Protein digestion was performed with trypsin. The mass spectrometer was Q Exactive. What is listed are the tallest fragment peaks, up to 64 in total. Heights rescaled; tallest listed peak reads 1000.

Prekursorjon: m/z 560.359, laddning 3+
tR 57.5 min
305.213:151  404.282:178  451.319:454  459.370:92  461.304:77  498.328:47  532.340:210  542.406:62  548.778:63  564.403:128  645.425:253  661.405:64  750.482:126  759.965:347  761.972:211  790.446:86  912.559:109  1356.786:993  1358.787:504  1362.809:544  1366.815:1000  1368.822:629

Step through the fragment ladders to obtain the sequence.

In neutral form, the 3+ precursor at m/z 560.359 has a mass of 1678.055 Da.

y ladder from the C-terminus, baseline water + proton = 19.018:
y1 451.319: +432.301 = K(+304.21)
y2 564.403: +113.084 = L/I
y3 750.482: +186.079 = W
Gap from the last y ion to MH+: 928.58 = an unread stretch

b ladder as read from the N-terminus, with a proton (1.007) as the base:
b1 404.282: +403.275 = V with the terminal +304.21
b2 461.304: +57.022 = G
b3 532.340: +71.036 = A
b4 645.425: +113.085 = L/I

Joining the ladders at b 645.425 and y 750.482: 284.16 = tentatively Q + R, order unknown

So far the sequence reads (tmtpro)-VGAL(284.16 Da)WLK(tmtpro), with masses in place of the unread parts. L = Leu or Ile.

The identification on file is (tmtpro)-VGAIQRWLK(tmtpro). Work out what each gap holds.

The gap of 284.16 is QR, calculated 284.160.
Total: 1678.054 Da calculated, 1678.055 Da from the precursor.

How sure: near certain
Fragment matches:
m/z 451.319: y1
m/z 564.403: y2
m/z 750.482: y3
m/z 404.282: b1
m/z 461.304: b2
m/z 532.340: b3
m/z 645.425: b4
m/z 912.559: b6-17
m/z 305.213: intact tag